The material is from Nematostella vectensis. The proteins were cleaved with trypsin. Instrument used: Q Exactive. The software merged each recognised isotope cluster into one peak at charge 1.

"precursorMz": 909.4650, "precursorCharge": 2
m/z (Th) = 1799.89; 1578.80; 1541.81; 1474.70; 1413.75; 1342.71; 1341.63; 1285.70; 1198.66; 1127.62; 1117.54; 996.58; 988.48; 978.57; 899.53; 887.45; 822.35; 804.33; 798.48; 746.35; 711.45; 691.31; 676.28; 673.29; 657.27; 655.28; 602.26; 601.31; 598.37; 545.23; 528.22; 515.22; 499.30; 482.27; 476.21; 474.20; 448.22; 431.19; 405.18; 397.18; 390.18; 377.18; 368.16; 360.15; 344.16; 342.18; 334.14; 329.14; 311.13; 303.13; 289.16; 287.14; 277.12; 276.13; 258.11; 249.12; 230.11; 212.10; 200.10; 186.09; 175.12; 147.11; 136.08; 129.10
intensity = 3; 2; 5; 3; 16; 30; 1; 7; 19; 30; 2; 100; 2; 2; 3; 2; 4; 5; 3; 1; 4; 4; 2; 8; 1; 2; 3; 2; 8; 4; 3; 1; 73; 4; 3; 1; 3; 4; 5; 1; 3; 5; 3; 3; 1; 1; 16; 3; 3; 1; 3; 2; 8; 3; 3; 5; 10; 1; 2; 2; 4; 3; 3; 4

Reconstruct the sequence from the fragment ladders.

Precursor (2+) at m/z 909.4650: neutral mass 1816.915 Da.

Here is the y series, read from the C-terminus and starting from water plus a proton (19.018):
y1 175.12: +156.10 = R
y2 289.16: +114.04 = N
y4 499.30: +210.14 = a gap (could be L/I + P, in either order)
y5 598.37: +99.07 = V
y6 711.45: +113.08 = L/I
y7 798.48: +87.03 = S
y8 899.53: +101.05 = T
y9 996.58: +97.05 = P
y10 1127.62: +131.04 = M
y11 1198.66: +71.04 = A
y12 1285.70: +87.04 = S
y13 1342.71: +57.01 = G
y14 1413.75: +71.04 = A
y? 1541.81: +128.06 = a gap (could be Q, or A + G, in either order)
Delta mass, final y ion to intact peptide (MH+): 276.11 = a gap (could be E + F, in either order)

Reading the b ions from the N-terminus, with a proton (1.007) as the start:
b2 277.12: +276.11 = a gap (could be E + F, in either order)
b3 334.14: +57.02 = G
b4 405.18: +71.04 = A
b5 476.21: +71.03 = A
b? 691.31: +215.10 = a gap (could be N + T, or Q + S, in either order)
b? 822.35: +131.04 = M

That gives <gap 276.11>GAAGSAMPTSLV<gap 210.14>NR; these steps do not settle the rest. L = Leu or Ile.

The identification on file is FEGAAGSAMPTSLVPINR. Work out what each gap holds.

FE accounts for the 276.11 gap (calc. 276.111).
PI accounts for the 210.14 gap (calc. 210.137).
The peptide's calculated mass is 1816.914 Da.

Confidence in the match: near certain, 99%
Peak identities:
ion	m/z
y1	175.12
y2	289.16
y4	499.30
y5	598.37
y6	711.45
y7	798.48
y8	899.53
y9	996.58
y10	1127.62
y11	1198.66
y12	1285.70
y13	1342.71
y14	1413.75
y16	1541.81
b2	277.12
b3	334.14
b4	405.18
b5	476.21
b8	691.31
b9	822.35
y4-NH3	482.27
y9-H2O	978.57
b6-H2O	515.22
b7-H2O	602.26
b8-H2O	673.29
b9-H2O	804.33
a2	249.12
a4	377.18
a5	448.22
GAA internal	200.10
EGA internal	258.11
AAGS internal	287.14
EGAA internal	329.14